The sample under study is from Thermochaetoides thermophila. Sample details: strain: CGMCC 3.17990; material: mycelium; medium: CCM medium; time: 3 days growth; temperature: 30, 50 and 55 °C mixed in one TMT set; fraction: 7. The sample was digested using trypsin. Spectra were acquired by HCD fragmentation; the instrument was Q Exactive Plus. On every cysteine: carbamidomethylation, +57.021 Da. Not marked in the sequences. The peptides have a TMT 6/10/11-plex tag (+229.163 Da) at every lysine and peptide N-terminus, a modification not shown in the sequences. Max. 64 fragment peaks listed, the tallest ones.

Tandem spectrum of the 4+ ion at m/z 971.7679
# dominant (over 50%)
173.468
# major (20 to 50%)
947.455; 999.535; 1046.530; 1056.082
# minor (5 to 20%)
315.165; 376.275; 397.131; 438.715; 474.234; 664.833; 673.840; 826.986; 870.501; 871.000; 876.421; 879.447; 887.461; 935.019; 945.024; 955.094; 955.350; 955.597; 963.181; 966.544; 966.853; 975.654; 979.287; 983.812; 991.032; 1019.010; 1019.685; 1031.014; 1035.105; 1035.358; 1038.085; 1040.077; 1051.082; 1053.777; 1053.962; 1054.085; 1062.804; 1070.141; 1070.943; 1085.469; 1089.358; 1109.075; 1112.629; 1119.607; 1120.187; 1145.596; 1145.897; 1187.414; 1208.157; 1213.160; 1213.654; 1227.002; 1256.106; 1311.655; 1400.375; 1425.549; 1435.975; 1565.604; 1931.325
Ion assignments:
- 1056.08: y14²⁺
- 947.46: b7
- 999.54: y13²⁺
- 1046.53: b8
- 1213.65: y17²⁺ isotope
- 1145.60: b9
- 376.28: y1
- 876.42: b6
- 871.00: y11²⁺ isotope
- 975.65: y4
- 935.02: y12²⁺
- 826.99: y10²⁺
- 1213.16: y17²⁺
- 315.17: NSI internal
- 1112.63: y15²⁺
- 991.03: y13-NH3²⁺
- 870.50: y11²⁺
First choice: TSQNSEAVVNSISNLIEESSSIFQDELKK
Confidence: 90%
Other contenders: none
Elemental formula: C159[13C]12H282N39[15N]3O59 | Calculated mass: 3883.0671 Da | Explained intensity: 35% | Cleavages seen: 13 of 28 | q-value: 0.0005 | Protein match: Transcription factor SWI6 (CTHT_0064820, G0SG28) | Residues: 593-621